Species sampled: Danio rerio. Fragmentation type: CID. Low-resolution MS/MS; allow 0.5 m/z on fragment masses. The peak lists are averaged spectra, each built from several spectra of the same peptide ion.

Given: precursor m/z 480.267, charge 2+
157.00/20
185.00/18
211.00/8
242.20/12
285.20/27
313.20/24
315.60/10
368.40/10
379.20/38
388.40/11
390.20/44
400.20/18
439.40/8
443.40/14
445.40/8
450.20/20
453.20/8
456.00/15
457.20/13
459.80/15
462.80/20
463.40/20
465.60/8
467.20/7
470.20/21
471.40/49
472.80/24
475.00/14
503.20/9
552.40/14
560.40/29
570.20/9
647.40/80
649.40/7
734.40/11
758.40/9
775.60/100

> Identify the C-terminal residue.
The residue is arginine (R).

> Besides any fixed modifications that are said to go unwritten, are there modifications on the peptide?
Nope.

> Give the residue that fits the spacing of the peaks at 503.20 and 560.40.
Difference 57.20, in line with glycine (G) (residue mass 57.02).

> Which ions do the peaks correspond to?
185.00 [b2]; 242.20 [b3]; 285.20 [a4 or y2-18]; 313.20 [b4]; 379.20 [y8-18^2]; 388.40 [y8^2]; 390.20 [y3]; 400.20 [b5]; 471.40 [precursor-18^2]; 503.20 [y4]; 552.40 [b7-18]; 560.40 [y5]; 570.20 [b7]; 647.40 [y6]; 758.40 [y8-17]; 775.60 [y8]

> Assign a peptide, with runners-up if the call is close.
AIGASGLSQR - very strong, 99%

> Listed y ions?
y3, y4, y5, y6 and y8.

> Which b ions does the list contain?
b2, b3, b4, b5 and b7.

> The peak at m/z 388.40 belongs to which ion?
At m/z 388.40 the ion is y8^2, which denotes the last 8 residues (GASGLSQR), charge 2+.

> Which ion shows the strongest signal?
Ion: y8. m/z: 775.60. Corresponds to the last 8 residues (GASGLSQR), charge 1+.